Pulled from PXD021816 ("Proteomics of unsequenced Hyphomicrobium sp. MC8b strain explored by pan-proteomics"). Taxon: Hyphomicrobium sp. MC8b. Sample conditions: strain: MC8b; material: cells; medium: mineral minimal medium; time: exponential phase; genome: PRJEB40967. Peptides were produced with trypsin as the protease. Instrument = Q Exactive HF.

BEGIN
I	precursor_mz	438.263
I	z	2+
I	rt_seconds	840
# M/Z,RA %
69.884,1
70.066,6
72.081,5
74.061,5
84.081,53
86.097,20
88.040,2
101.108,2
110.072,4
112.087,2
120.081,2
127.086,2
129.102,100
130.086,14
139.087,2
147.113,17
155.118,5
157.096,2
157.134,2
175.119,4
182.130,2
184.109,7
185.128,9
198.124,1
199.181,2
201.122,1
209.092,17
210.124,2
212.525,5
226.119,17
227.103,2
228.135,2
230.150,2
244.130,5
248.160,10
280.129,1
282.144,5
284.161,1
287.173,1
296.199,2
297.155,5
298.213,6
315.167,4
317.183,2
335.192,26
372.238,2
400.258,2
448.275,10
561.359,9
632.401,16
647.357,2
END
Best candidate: DKALISTK, 0.99
Modified residues: none
Monoisotopic mass: 874.5124 Da
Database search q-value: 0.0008
Observed mass: 874.511 Da
Order taken from the database: D1-K2
Annotated peaks: [(129.102, "y1-H2O"), (84.081, "immonium K-NH3"), (335.192, "y3"), (86.097, "immonium L/I"), (226.119, "b2-H2O"), (147.113, "y1"), (632.401, "y6"), (130.086, "y1-NH3"), (448.275, "y4"), (248.160, "y2"), (561.359, "y5"), (298.213, "int(ALI)"), (297.155, "b3-H2O"), (244.130, "b2"), (74.061, "immonium T"), (315.167, "b3"), (317.183, "y3-H2O"), (227.103, "b2-NH3"), (101.108, "immonium K"), (230.150, "y2-H2O"), (372.238, "y7-NH3²⁺"), (88.040, "a1"), (287.173, "a3")]